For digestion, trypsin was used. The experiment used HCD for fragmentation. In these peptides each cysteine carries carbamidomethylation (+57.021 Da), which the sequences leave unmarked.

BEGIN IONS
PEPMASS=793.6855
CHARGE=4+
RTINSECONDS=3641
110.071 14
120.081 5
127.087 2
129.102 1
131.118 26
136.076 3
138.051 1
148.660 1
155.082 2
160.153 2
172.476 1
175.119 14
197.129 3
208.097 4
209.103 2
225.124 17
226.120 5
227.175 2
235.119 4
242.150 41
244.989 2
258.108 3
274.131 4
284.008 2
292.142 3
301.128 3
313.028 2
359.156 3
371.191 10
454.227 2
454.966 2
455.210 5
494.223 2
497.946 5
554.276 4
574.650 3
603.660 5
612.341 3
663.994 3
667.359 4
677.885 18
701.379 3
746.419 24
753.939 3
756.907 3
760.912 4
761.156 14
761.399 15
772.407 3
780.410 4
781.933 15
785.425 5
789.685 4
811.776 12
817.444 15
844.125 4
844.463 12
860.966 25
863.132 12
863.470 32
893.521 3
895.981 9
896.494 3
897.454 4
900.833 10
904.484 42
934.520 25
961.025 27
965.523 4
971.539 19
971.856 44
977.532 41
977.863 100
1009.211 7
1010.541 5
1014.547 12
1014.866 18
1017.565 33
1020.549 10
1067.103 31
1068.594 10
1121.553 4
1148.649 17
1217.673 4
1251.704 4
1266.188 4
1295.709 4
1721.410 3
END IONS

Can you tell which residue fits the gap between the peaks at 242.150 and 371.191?
gap=129.041; residue=glutamate (E); residue mass=129.043

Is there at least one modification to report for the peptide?
None.

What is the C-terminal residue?
Arginine, i.e. R.

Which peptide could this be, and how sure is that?
LQETLGPHYVLLSSAAHGVLYMSLFIRR - 99%

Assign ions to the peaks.
- 110.07: immonium H
- 120.08: immonium F
- 127.09: internal-GP-CO
- 136.08: immonium Y
- 155.08: internal-GP
- 175.12: y1
- 209.10: internal-AH
- 225.12: b2-NH3
- 227.18: internal-LL
- 235.12: internal-PH
- 242.15: b2
- 258.11: internal-QE
- 292.14: internal-GPH
- 301.13: internal-HY
- 359.16: internal-QET
- 371.19: b3
- 454.23: b4-H2O
- 455.21: b4-NH3
- 497.95: y12³⁺
- 677.89: y11²⁺
- 746.42: y12²⁺
- 760.91: b14-H2O²⁺
- 761.40: b14-NH3²⁺
- 781.93: y13²⁺
- 811.78: y21³⁺
- 817.44: y14²⁺
- 844.13: y22³⁺
- 860.97: y15²⁺
- 863.13: y23³⁺
- 863.47: y23³⁺+i
- 895.98: y16-NH3²⁺
- 900.83: y24³⁺
- 904.48: y16²⁺
- 934.52: y25³⁺
- 961.03: y17²⁺
- 977.53: y26³⁺
- 977.86: y26³⁺+i
- 1017.57: y18²⁺
- 1067.10: y19²⁺
- 1121.55: b10-NH3
- 1148.65: y20²⁺

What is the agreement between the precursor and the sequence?
Using the theoretical m/z of 793.6839, one obtains an error of +2.1 ppm.

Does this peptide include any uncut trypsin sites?
The enzyme failed to cut after R27, giving a count of 1.

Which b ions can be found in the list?
b2 and b3.